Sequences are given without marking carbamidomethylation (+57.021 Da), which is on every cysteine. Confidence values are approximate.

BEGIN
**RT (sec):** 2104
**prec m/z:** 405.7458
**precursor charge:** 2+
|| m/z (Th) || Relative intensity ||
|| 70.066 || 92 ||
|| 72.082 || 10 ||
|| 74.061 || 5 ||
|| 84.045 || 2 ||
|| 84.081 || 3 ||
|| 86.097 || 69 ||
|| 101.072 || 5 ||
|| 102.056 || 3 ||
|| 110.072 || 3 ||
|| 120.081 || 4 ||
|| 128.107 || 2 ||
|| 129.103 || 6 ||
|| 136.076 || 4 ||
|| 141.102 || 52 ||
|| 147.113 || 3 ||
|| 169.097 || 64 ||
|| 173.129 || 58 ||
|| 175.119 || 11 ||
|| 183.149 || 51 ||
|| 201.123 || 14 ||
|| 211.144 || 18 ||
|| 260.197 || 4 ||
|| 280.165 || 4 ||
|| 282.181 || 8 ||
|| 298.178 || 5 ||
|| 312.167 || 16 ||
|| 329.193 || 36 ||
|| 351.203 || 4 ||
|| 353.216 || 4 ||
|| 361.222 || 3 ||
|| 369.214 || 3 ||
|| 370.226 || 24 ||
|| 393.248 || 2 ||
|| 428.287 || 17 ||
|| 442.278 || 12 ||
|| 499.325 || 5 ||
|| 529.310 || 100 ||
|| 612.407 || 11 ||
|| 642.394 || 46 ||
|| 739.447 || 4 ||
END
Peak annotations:
175.119 → y1 +R
329.193 → y3 +PG
442.278 → y4 +I
529.310 → y5 +S
642.394 → y6 +I
739.447 → y7 +P
370.226 → y7^2
169.097 → b2 +AP
282.181 → b3 +I
369.214 → b4 +S
312.167 → y3-NH3
361.222 → y7-H2O^2
351.203 → b4-H2O
141.102 → a2
173.129 → internal-IS-CO
183.149 → internal-PI-CO
201.123 → internal-IS
211.144 → internal-PI
280.165 → internal-PIS-H2O
298.178 → internal-PIS
70.066 → imm(P)
86.097 → imm(L/I)
Ranking:
* APISIPGR 99%
Mods: none; Formula: C36H63N11O10; Theoretical neutral mass: 809.4759 Da; Precursor error: +1.4 ppm; Matched intensity: 88%; Backbone bonds with an ion: 6 of 7; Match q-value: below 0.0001; From protein: Heat shock protein 70 family protein (MXAN_5322, Q1D1K1); Organism: Myxococcus xanthus

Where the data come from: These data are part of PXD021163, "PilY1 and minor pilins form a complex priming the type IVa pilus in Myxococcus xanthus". The analysed material came from Myxococcus xanthus DK 1622. The digestion used trypsin. Instrument = Q Exactive.